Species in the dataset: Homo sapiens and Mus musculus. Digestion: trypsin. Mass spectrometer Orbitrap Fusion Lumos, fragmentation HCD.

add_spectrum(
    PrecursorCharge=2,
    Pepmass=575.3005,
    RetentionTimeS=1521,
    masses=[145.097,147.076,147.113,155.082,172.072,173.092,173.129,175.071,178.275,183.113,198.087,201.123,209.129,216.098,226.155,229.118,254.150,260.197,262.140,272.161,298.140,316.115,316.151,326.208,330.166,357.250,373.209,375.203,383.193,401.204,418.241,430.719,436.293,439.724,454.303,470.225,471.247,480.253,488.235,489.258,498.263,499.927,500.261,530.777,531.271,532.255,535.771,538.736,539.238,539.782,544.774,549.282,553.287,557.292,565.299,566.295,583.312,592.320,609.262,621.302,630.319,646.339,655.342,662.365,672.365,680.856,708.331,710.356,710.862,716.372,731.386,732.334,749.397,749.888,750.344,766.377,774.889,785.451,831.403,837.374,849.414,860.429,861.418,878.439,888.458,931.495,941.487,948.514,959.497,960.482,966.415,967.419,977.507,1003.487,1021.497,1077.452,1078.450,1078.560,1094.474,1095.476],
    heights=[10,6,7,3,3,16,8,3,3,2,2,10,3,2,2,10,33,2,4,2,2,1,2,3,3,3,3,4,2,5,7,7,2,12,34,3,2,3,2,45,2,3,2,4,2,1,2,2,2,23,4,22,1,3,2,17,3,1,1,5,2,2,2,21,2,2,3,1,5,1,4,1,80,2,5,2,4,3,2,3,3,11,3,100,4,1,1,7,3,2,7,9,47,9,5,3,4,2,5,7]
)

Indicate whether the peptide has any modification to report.
None to report.

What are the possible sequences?
ATVESIMRDK (0.99)

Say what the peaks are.
a2+ = 145.10, y1+ = 147.11, b2-H2O+ = 155.08, b2+ = 173.09, internal-TV-CO = 173.13, internal-TV-H2O = 183.11, internal-TV = 201.12, internal-VE = 229.12, b3-H2O+ = 254.15, y2+ = 262.14, b3+ = 272.16, internal-VES-H2O = 298.14, internal-VES = 316.15, internal-TVE = 330.17, a4+ = 373.21, y6++ = 375.20, b4-H2O+ = 383.19, b4+ = 401.20, y3+ = 418.24, y7-H2O++ = 430.72, y7++ = 439.72, b5-H2O+ = 470.23, y8-H2O++ = 480.25, b5+ = 488.24, y8++ = 489.26, y9-H2O++ = 530.78, y4-H2O+ = 531.27, y4-NH3+ = 532.26, y9++ = 539.78, y4+ = 549.28, p-H2O++ = 566.30, b6-H2O+ = 583.31, y5+ = 662.37, y6-H2O+ = 731.39, y6+ = 749.40, y7-H2O+ = 860.43, y7-NH3+ = 861.42, y7+ = 878.44, b8+ = 888.46, y8-H2O+ = 959.50, y8-NH3+ = 960.48, y8+ = 977.51, b9+ = 1003.49, y9+ = 1078.56

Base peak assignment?
Peak m/z 878.439 -> y7+: the last 7 residues (ESIMRDK), charge 1+.

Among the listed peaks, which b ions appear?
b2, b3, b4, b5, b8 and b9.